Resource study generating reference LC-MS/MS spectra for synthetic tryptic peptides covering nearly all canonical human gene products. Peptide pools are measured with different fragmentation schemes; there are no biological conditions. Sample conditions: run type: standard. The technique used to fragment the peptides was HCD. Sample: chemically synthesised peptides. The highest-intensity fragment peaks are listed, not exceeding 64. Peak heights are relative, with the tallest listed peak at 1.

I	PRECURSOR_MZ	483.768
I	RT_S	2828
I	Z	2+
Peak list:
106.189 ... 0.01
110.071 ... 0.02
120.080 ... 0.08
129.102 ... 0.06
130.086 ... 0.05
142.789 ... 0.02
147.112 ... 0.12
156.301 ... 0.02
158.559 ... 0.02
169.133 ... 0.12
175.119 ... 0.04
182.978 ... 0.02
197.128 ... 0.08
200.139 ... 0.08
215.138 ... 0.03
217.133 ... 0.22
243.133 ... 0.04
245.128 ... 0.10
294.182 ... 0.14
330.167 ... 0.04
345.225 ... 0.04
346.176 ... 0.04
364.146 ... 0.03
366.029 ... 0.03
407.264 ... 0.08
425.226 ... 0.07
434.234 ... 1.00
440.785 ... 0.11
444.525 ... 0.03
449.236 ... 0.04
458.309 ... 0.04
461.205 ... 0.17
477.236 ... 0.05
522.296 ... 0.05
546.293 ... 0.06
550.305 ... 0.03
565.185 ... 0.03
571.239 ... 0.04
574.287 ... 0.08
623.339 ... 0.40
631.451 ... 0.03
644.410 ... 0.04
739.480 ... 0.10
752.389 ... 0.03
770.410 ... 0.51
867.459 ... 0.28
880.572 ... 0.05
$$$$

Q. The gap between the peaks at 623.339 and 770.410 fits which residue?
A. Observed 147.071, residue mass 147.068, matched to phenylalanine (F).

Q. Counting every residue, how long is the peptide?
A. 8 residues.

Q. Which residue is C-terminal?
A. The residue is lysine (K).

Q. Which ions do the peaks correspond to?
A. 147.112 is y1 +K, 294.182 is y2 +F, 407.264 is y3 +I, 522.296 is y4 +D, 623.339 is y5 +T, 770.410 is y6 +F, 867.459 is y7 +P, 434.234 is y7 2+, 197.128 is b2 +VP, 129.102 is y1-H2O, 130.086 is y1-NH3, 752.389 is y6-H2O, 425.226 is y7-H2O 2+, 169.133 is a2, 217.133 is int(PF-CO), 245.128 is int(PF), 330.167 is int(TDI), 346.176 is int(PFT), 461.205 is int(PFTD), 477.236 is int(FTDI), 574.287 is int(PFTDI), 120.080 is imm F

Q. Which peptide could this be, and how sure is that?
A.
#1 VPFTDIFK: very high, 99%